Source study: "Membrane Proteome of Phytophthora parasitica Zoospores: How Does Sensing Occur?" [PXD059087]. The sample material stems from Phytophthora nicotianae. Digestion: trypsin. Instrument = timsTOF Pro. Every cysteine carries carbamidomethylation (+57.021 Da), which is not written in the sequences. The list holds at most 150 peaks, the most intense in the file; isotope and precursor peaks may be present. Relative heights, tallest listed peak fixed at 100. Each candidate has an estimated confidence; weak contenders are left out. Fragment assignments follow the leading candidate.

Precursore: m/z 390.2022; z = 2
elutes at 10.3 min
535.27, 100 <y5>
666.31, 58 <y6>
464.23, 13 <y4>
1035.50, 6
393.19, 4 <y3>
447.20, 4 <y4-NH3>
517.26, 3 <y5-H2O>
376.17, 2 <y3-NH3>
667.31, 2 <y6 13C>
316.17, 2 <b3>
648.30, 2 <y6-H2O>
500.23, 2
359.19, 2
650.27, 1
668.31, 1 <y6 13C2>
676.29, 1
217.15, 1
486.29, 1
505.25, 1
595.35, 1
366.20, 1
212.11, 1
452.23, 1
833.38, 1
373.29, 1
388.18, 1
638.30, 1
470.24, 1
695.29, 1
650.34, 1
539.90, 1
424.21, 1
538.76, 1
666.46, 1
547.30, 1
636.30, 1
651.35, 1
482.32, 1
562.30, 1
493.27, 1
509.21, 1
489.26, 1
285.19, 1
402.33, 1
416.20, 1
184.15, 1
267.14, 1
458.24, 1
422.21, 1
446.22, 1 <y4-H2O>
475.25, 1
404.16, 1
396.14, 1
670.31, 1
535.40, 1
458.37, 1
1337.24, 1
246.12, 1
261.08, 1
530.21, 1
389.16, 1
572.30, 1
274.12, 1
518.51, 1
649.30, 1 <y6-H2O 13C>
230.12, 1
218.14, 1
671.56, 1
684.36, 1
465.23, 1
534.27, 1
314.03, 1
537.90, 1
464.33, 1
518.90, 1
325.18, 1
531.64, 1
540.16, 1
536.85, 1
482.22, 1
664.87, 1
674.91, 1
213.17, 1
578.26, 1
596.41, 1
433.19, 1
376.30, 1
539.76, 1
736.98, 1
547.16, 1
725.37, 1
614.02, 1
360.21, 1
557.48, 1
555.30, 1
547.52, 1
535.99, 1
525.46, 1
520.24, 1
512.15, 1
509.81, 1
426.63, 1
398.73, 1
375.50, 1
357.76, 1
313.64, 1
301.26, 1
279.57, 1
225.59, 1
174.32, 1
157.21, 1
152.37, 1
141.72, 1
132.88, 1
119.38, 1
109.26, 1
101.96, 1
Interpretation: LMAASMR
Certainty: secure, 99%
Monoisotopic mass: 778.3830 Da
Mass error: +8.8 ppm
Explained intensity: 83%
Bond coverage: 4 of 6
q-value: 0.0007
Precursor neutral mass: 778.390 Da
Order not fixed by the main ion series: S5-R7